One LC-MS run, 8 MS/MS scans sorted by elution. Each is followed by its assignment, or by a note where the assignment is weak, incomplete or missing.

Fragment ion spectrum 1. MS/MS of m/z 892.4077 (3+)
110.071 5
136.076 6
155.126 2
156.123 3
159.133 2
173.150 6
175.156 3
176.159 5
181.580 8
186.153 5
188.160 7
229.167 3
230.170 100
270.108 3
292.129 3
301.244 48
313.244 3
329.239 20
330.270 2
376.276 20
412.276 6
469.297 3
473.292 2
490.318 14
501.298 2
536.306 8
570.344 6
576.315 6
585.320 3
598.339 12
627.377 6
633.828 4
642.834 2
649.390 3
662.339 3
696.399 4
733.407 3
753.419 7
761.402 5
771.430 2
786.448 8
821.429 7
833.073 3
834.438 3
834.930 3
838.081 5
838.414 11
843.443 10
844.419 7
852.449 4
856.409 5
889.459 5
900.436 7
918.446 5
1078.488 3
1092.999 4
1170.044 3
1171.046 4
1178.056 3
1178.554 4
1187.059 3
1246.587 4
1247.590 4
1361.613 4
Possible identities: {"(+229.16)-VM(+15.99)GEY(+79.97)QQNDDQNRGSHNK(+229.16) via the M+1 peak": "weak", "(+229.16)-VM(+15.99)GEYQQNDDQNRGS(+79.97)HNK(+229.16) via the M+1 peak": "very weak"}
Identified fragments (top candidate):
110.071 5 H immonium
136.076 6 Y immonium
155.126 2 ?
156.123 3 ?
159.133 2 ?
173.150 6 ?
175.156 3 ?
176.159 5 ?
181.580 8 ?
186.153 5 ?
188.160 7 ?
229.167 3 ?
230.170 100 tag ion
270.108 3 ?
292.129 3 ?
301.244 48 a1
313.244 3 ?
329.239 20 b1
330.270 2 ?
376.276 20 y1
412.276 6 b2-CH4SO
469.297 3 b3-CH4SO
473.292 2 y2-NH3
490.318 14 y2
501.298 2 ?
536.306 8 ?
570.344 6 ?
576.315 6 y8-H2O(2+)
585.320 3 y8(2+)
598.339 12 b4-CH4SO
627.377 6 y3
633.828 4 y9-H2O(2+)
642.834 2 y9(2+)
649.390 3 ?
662.339 3 b4
696.399 4 y4-H2O
733.407 3 ?
753.419 7 y5-H2O
761.402 5 ?
771.430 2 y5
786.448 8 ?
821.429 7 ?
833.073 3 ?
834.438 3 ?
834.930 3 ?
838.081 5 ?
838.414 11 ?
843.443 10 ?
844.419 7 ?
852.449 4 ?
856.409 5 ?
889.459 5 ?
900.436 7 ?
918.446 5 ?
1078.488 3 ?
1092.999 4 ?
1170.044 3 ?
1171.046 4 ?
1178.056 3 ?
1178.554 4 ?
1187.059 3 ?
1246.587 4 ?
1247.590 4 ?
1361.613 4 ?

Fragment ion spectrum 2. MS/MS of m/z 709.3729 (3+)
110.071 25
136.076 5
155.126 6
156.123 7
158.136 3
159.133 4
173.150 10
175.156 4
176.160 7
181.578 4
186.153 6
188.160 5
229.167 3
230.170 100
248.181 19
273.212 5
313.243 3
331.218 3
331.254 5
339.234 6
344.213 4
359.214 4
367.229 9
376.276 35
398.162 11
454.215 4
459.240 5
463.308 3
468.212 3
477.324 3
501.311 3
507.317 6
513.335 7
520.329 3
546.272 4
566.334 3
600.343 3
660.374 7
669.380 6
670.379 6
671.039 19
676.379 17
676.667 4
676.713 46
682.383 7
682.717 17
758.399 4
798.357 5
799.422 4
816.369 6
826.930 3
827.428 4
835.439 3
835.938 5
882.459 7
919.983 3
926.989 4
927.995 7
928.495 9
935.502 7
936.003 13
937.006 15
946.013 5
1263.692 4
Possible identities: {"(+229.16)-ERK(+229.16)EES(+79.97)NSNHK(+229.16) via the M+1 peak": "moderate", "(+229.16)-ERK(+229.16)EESNS(+79.97)NHK(+229.16) via the M+1 peak": "very weak"}
Identified fragments (top candidate):
110.071 25 H immonium
136.076 5 ?
155.126 6 ?
156.123 7 ?
158.136 3 ?
159.133 4 ?
173.150 10 ?
175.156 4 ?
176.160 7 ?
181.578 4 ?
186.153 6 ?
188.160 5 ?
229.167 3 ?
230.170 100 tag ion
248.181 19 ?
273.212 5 ?
313.243 3 ?
331.218 3 a1
331.254 5 ?
339.234 6 ?
344.213 4 ?
359.214 4 b1
367.229 9 ?
376.276 35 y1
398.162 11 ?
454.215 4 ?
459.240 5 ?
463.308 3 ?
468.212 3 ?
477.324 3 ?
501.311 3 b4(2+)
507.317 6 ?
513.335 7 y2
520.329 3 ?
546.272 4 ?
566.334 3 ?
600.343 3 b6-H3PO4(2+)
660.374 7 ?
669.380 6 ?
670.379 6 ?
671.039 19 ?
676.379 17 prec-H3PO4(3+)
676.667 4 ?
676.713 46 prec-H3PO4(3+) M+1
682.383 7 ?
682.717 17 ?
758.399 4 ?
798.357 5 ?
799.422 4 ?
816.369 6 ?
826.930 3 ?
827.428 4 ?
835.439 3 ?
835.938 5 ?
882.459 7 ?
919.983 3 ?
926.989 4 ?
927.995 7 ?
928.495 9 ?
935.502 7 ?
936.003 13 ?
937.006 15 ?
946.013 5 ?
1263.692 4 ?

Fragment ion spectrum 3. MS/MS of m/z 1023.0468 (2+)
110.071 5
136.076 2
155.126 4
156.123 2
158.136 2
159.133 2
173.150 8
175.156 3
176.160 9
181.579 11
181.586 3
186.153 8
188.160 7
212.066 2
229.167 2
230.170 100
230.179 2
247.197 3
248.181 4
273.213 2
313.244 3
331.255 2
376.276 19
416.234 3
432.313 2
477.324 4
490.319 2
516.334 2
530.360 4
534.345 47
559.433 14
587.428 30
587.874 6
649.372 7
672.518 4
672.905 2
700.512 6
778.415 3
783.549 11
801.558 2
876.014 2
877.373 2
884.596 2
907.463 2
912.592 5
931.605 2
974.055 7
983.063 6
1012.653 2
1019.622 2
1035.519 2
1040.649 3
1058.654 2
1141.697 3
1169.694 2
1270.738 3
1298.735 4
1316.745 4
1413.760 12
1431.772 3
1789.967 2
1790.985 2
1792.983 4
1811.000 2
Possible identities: {"(+229.16)-K(+229.16)LTEQEEN(+0.98)GT(+79.97)K(+229.16)": "moderate", "(+229.16)-K(+229.16)LT(+79.97)EQEENGTK(+229.16) via the M+1 peak": "very weak"}
Identified fragments (top candidate):
110.071 5 ?
136.076 2 ?
155.126 4 ?
156.123 2 ?
158.136 2 ?
159.133 2 ?
173.150 8 ?
175.156 3 ?
176.160 9 ?
181.579 11 ?
181.586 3 ?
186.153 8 ?
188.160 7 ?
212.066 2 ?
229.167 2 ?
230.170 100 tag ion
230.179 2 ?
247.197 3 ?
248.181 4 ?
273.213 2 ?
313.244 3 ?
331.255 2 ?
376.276 19 y1
416.234 3 ?
432.313 2 ?
477.324 4 ?
490.319 2 ?
516.334 2 y3-H3PO4
530.360 4 ?
534.345 47 ?
559.433 14 a1
587.428 30 b1
587.874 6 ?
649.372 7 ?
672.518 4 a2
672.905 2 ?
700.512 6 b2
778.415 3 ?
783.549 11 b3-H2O
801.558 2 b3
876.014 2 ?
877.373 2 ?
884.596 2 ?
907.463 2 ?
912.592 5 b4-H2O
931.605 2 ?
974.055 7 prec-H3PO4(2+)
983.063 6 ?
1012.653 2 ?
1019.622 2 ?
1035.519 2 ?
1040.649 3 b5-H2O
1058.654 2 b5
1141.697 3 ?
1169.694 2 b6-H2O
1270.738 3 ?
1298.735 4 b7-H2O
1316.745 4 b7
1413.760 12 b8-H2O
1431.772 3 b8
1789.967 2 ?
1790.985 2 ?
1792.983 4 ?
1811.000 2 ?

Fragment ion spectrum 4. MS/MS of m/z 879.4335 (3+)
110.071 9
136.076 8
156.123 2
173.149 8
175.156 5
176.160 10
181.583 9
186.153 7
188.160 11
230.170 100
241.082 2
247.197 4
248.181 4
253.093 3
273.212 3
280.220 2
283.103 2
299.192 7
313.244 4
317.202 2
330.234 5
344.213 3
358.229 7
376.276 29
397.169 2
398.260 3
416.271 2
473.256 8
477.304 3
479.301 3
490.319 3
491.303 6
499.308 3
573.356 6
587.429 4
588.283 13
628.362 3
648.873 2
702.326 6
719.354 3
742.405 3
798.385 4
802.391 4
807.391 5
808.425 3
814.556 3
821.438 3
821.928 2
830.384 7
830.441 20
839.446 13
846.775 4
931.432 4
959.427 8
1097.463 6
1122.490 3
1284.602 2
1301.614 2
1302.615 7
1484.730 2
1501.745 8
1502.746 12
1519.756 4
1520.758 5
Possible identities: {"(+229.16)-QDDNQEYIT(+79.97)EENNK(+229.16)K(+229.16) via the M+1 peak": "strong", "(+229.16)-QDDNQEY(+79.97)ITEENNK(+229.16)K(+229.16) via the M+1 peak": "very weak"}
Identified fragments (top candidate):
110.071 9 ?
136.076 8 Y immonium
156.123 2 ?
173.149 8 ?
175.156 5 ?
176.160 10 ?
181.583 9 ?
186.153 7 ?
188.160 11 ?
230.170 100 tag ion
241.082 2 ?
247.197 4 ?
248.181 4 ?
253.093 3 ?
273.212 3 ?
280.220 2 ?
283.103 2 ?
299.192 7 ?
313.244 4 ?
317.202 2 ?
330.234 5 a1
344.213 3 ?
358.229 7 b1
376.276 29 y1
397.169 2 ?
398.260 3 ?
416.271 2 ?
473.256 8 b2
477.304 3 ?
479.301 3 ?
490.319 3 ?
491.303 6 ?
499.308 3 ?
573.356 6 ?
587.429 4 ?
588.283 13 b3
628.362 3 ?
648.873 2 ?
702.326 6 b4
719.354 3 ?
742.405 3 ?
798.385 4 ?
802.391 4 a5
807.391 5 ?
808.425 3 ?
814.556 3 ?
821.438 3 ?
821.928 2 ?
830.384 7 b5
830.441 20 ?
839.446 13 ?
846.775 4 ?
931.432 4 a6
959.427 8 b6
1097.463 6 ?
1122.490 3 b7
1284.602 2 ?
1301.614 2 ?
1302.615 7 ?
1484.730 2 ?
1501.745 8 ?
1502.746 12 ?
1519.756 4 ?
1520.758 5 ?

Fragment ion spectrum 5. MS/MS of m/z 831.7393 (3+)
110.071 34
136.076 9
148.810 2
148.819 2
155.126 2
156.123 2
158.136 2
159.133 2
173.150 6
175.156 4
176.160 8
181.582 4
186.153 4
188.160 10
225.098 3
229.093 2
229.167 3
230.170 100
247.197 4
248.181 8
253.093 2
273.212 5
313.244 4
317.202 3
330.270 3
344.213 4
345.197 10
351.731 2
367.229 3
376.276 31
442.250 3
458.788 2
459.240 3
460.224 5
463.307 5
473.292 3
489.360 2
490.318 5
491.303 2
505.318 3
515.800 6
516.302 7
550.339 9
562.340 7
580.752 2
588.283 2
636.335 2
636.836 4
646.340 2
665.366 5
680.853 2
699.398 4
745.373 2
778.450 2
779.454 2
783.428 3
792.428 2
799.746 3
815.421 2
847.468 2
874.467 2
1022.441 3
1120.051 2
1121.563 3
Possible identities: {"(+229.16)-DK(+229.16)VNDGS(+79.97)DSEELDSSK(+229.16) via the M+1 peak": "strong", "(+229.16)-DK(+229.16)VNDGSDS(+79.97)EELDSSK(+229.16) via the M+1 peak": "very weak"}
Identified fragments (top candidate):
110.071 34 ?
136.076 9 ?
148.810 2 ?
148.819 2 ?
155.126 2 ?
156.123 2 ?
158.136 2 ?
159.133 2 ?
173.150 6 ?
175.156 4 ?
176.160 8 ?
181.582 4 ?
186.153 4 ?
188.160 10 ?
225.098 3 ?
229.093 2 ?
229.167 3 ?
230.170 100 tag ion
247.197 4 ?
248.181 8 ?
253.093 2 ?
273.212 5 ?
313.244 4 ?
317.202 3 a1
330.270 3 ?
344.213 4 ?
345.197 10 b1
351.731 2 b2(2+)
367.229 3 ?
376.276 31 y1
442.250 3 ?
458.788 2 ?
459.240 3 ?
460.224 5 ?
463.307 5 y2
473.292 3 ?
489.360 2 ?
490.318 5 ?
491.303 2 ?
505.318 3 ?
515.800 6 b5(2+)
516.302 7 b5(2+) M+1
550.339 9 y3
562.340 7 ?
580.752 2 ?
588.283 2 ?
636.335 2 b8-H3PO4(2+)
636.836 4 b8-H3PO4(2+) M+1
646.340 2 ?
665.366 5 y4
680.853 2 ?
699.398 4 ?
745.373 2 ?
778.450 2 y5
779.454 2 y5 M+1
783.428 3 ?
792.428 2 ?
799.746 3 ?
815.421 2 ?
847.468 2 ?
874.467 2 ?
1022.441 3 ?
1120.051 2 ?
1121.563 3 ?

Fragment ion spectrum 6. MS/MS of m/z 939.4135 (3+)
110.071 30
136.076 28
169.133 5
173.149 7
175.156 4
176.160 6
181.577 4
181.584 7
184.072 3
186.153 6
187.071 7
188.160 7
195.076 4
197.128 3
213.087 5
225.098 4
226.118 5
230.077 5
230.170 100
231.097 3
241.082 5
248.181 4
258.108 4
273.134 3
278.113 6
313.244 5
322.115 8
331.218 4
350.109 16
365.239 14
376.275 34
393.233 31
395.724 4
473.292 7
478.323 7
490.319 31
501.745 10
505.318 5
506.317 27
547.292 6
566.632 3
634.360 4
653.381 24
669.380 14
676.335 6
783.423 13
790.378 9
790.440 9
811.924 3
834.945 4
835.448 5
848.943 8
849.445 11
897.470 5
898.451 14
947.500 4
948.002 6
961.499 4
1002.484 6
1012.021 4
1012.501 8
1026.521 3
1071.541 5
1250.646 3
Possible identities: {"(+229.16)-YIYNN(+0.98)NY(+79.97)NNDEPSDHYNK(+229.16)": "weak", "(+229.16)-YIYNNN(+0.98)Y(+79.97)NNDEPSDHYNK(+229.16)": "very weak"}
Identified fragments (top candidate):
110.071 30 H immonium
136.076 28 Y immonium
169.133 5 ?
173.149 7 ?
175.156 4 ?
176.160 6 ?
181.577 4 ?
181.584 7 ?
184.072 3 ?
186.153 6 ?
187.071 7 ?
188.160 7 ?
195.076 4 ?
197.128 3 ?
213.087 5 ?
225.098 4 ?
226.118 5 ?
230.077 5 int NN(+0.98)
230.170 100 tag ion
231.097 3 ?
241.082 5 ?
248.181 4 ?
258.108 4 ?
273.134 3 ?
278.113 6 int YN
313.244 5 ?
322.115 8 ?
331.218 4 ?
350.109 16 ?
365.239 14 a1
376.275 34 y1
393.233 31 b1
395.724 4 y4(2+)
473.292 7 y2-NH3
478.323 7 a2
490.319 31 y2
501.745 10 ?
505.318 5 ?
506.317 27 b2
547.292 6 ?
566.632 3 ?
634.360 4 ?
653.381 24 y3
669.380 14 b3
676.335 6 ?
783.423 13 b4
790.378 9 ?
790.440 9 y4
811.924 3 ?
834.945 4 ?
835.448 5 ?
848.943 8 ?
849.445 11 ?
897.470 5 ?
898.451 14 b5
947.500 4 ?
948.002 6 ?
961.499 4 ?
1002.484 6 ?
1012.021 4 ?
1012.501 8 b6
1026.521 3 ?
1071.541 5 y7-H2O
1250.646 3 ?

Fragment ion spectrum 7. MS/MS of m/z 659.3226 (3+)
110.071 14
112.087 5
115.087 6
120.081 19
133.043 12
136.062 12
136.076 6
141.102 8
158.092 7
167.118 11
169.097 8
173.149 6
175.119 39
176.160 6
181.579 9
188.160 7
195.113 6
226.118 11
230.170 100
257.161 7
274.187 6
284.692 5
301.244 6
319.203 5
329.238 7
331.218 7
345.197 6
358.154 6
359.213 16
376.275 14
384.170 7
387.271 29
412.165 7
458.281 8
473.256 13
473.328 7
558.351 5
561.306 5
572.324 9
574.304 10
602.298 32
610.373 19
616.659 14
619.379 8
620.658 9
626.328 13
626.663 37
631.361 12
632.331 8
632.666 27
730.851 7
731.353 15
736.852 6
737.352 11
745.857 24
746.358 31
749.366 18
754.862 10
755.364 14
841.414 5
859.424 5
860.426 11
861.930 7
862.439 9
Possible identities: {"(+229.16)-ENEFLRSSS(+79.97)NDLVR via the M+1 peak": "very weak", "(+229.16)-ENEFLRSS(+79.97)SNDLVR via the M+1 peak": "very weak", "(+229.16)-ENEFLRS(+79.97)SSNDLVR via the M+1 peak": "very weak"}
Identified fragments (top candidate):
110.071 14 ?
112.087 5 R-NH3 immonium
115.087 6 ?
120.081 19 F immonium
133.043 12 ?
136.062 12 ?
136.076 6 ?
141.102 8 ?
158.092 7 y1-NH3
167.118 11 ?
169.097 8 ?
173.149 6 ?
175.119 39 y1
176.160 6 ?
181.579 9 ?
188.160 7 ?
195.113 6 ?
226.118 11 ?
230.170 100 tag ion
257.161 7 y2-NH3
274.187 6 y2
284.692 5 ?
301.244 6 ?
319.203 5 ?
329.238 7 ?
331.218 7 a1
345.197 6 ?
358.154 6 ?
359.213 16 b1
376.275 14 ?
384.170 7 ?
387.271 29 y3
412.165 7 ?
458.281 8 ?
473.256 13 b2
473.328 7 ?
558.351 5 ?
561.306 5 ?
572.324 9 ?
574.304 10 a3
602.298 32 b3
610.373 19 ?
616.659 14 ?
619.379 8 ?
620.658 9 ?
626.328 13 prec-H3PO4(3+)
626.663 37 prec-H3PO4(3+) M+1
631.361 12 ?
632.331 8 ?
632.666 27 ?
730.851 7 ?
731.353 15 b4-H2O
736.852 6 ?
737.352 11 ?
745.857 24 b11-H3PO4(2+)
746.358 31 b11-H3PO4(2+) M+1
749.366 18 b4
754.862 10 ?
755.364 14 ?
841.414 5 ?
859.424 5 y8-H3PO4
860.426 11 y8-H3PO4 M+1
861.930 7 ?
862.439 9 ?

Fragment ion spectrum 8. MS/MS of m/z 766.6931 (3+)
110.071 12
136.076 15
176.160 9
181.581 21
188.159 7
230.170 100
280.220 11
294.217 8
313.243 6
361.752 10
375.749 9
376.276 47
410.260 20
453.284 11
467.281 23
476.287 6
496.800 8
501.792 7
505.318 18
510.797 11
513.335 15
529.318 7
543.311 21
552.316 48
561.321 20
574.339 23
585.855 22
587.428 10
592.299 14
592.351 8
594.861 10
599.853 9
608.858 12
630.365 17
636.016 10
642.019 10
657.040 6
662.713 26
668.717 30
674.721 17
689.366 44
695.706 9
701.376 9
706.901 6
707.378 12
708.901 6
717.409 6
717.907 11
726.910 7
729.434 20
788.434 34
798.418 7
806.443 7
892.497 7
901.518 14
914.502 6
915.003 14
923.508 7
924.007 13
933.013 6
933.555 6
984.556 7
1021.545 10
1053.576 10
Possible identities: {"(+229.16)-K(+229.16)YS(+79.97)NST(+79.97)IVDS(+79.97)EK(+229.16)": "strong", "(+229.16)-K(+229.16)YS(+79.97)NS(+79.97)TIVDS(+79.97)EK(+229.16)": "very weak"}
Identified fragments (top candidate):
110.071 12 ?
136.076 15 Y immonium
176.160 9 ?
181.581 21 ?
188.159 7 ?
230.170 100 tag ion
280.220 11 ?
294.217 8 b1(2+)
313.243 6 ?
361.752 10 ?
375.749 9 b2(2+)
376.276 47 y1
410.260 20 b3-H3PO4(2+)
453.284 11 ?
467.281 23 b4-H3PO4(2+)
476.287 6 ?
496.800 8 ?
501.792 7 ?
505.318 18 y2
510.797 11 b5-H3PO4(2+)
513.335 15 ?
529.318 7 ?
543.311 21 ?
552.316 48 ?
561.321 20 ?
574.339 23 y3-H3PO4
585.855 22 ?
587.428 10 b1
592.299 14 ?
592.351 8 ?
594.861 10 ?
599.853 9 ?
608.858 12 ?
630.365 17 ?
636.016 10 ?
642.019 10 ?
657.040 6 ?
662.713 26 ?
668.717 30 ?
674.721 17 ?
689.366 44 y4-H3PO4
695.706 9 ?
701.376 9 ?
706.901 6 ?
707.378 12 b8-H3PO4(2+)
708.901 6 ?
717.409 6 ?
717.907 11 ?
726.910 7 ?
729.434 20 ?
788.434 34 y5-H3PO4
798.418 7 ?
806.443 7 ?
892.497 7 ?
901.518 14 y6-H3PO4
914.502 6 ?
915.003 14 ?
923.508 7 ?
924.007 13 ?
933.013 6 ?
933.555 6 b4-H3PO4
984.556 7 ?
1021.545 10 ?
1053.576 10 ?

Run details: The biological material was derived from Plasmodium falciparum 3D7. Sample conditions: strain: 3D7 DiCre PP7-HA:loxP; material: schizonts (saponin-lysed parasite pellet); medium: RPMI 1640 with Albumax II in human erythrocytes; extract: SMOAC phosphopeptide enrichment, basic reversed-phase fractionation; tmt channels: vehicle (DMSO) vs rapamycin-induced PP7 disruption, 5 each; fraction: fraction 4. Proteins were proteolysed with trypsin. The fragmentation method was HCD, and the measurements were made on Orbitrap Eclipse.